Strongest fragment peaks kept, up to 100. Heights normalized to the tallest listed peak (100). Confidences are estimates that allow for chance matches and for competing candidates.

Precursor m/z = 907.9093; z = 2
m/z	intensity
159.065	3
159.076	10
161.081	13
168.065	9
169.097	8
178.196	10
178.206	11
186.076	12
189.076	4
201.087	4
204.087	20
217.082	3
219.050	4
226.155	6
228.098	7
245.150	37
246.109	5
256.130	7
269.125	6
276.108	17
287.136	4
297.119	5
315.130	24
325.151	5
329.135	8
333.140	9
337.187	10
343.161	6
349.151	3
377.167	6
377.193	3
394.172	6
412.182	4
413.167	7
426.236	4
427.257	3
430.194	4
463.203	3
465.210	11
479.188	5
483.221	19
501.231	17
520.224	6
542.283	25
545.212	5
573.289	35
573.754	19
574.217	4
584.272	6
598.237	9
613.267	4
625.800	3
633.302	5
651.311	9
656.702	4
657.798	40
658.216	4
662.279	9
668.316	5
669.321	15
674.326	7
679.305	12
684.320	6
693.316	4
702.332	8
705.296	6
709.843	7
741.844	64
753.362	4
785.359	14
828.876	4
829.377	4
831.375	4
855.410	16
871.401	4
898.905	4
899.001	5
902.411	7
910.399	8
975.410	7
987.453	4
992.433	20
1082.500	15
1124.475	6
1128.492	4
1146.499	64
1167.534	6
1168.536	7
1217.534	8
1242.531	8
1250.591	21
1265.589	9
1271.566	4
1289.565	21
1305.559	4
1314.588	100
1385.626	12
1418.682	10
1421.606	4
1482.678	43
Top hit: SASSPAPAPM[+15.9949]AEEPKAEE (0.99)
PTMs: oxidation on M10
Molecular formula: C75H119N19O31S
Monoisotopic mass: 1813.8040 Da
Precursor mass error: +0.0 ppm
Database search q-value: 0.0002
Source protein: Uncharacterized protein (LOC112275815, A9SVQ5)
Location: 27-44
Protein's organism: Physcomitrium patens
Neutral mass: 1813.804 Da
Order taken from the database: S1-A2, P9-M10, P14-E18
Matched peaks: 1314.588 y12, 1146.499 y10, 741.844 y14²⁺, 1482.678 y14, 657.798 y12²⁺, 573.289 y5, 315.130 b4-H2O, 1250.591 y12-CH4SO, 573.754 y10²⁺, 483.221 b6-H2O, 501.231 b6, 669.321 b8, 1082.500 y10-CH4SO, 785.359 y15²⁺, 1385.626 y13, 1418.682 y14-CH4SO, 337.187 PAPA internal, 159.076 b2, 651.311 b8-H2O, 333.140 b4, 702.332 y6, 1217.534 y11, 1242.531 b13, 169.097 PA internal, 228.098 b3-H2O, 256.130 SPA internal, 902.411 y8, 709.843 y14-CH4SO²⁺, 343.161 ASSP internal, 226.155 PK internal, 684.320 y6-H2O, 246.109 b3, 829.377 y16²⁺ iso1, 1128.492 y10-H2O, 412.182 b5-H2O, 898.905 prec-H2O²⁺, 613.267 PAPM[+15.9949]AE internal, 693.316 y13²⁺, 831.375 y7, 430.194 b5, 753.362 y15-CH4SO²⁺, 574.217 PM[+15.9949]AEE internal, 426.236 EPKA internal, 828.876 y16²⁺, 201.087 AE internal, 625.800 y12-CH4SO²⁺

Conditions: The sample was prepared from Physcomitrium patens. Endogenous peptide extraction as described previously; LC-MS/MS on a Q Exactive HF. The sample: material: gametophore; extract: endogenous peptides. No protease digestion was performed before the peptides were measured. Spectra were acquired by HCD fragmentation; the instrument was Q Exactive HF.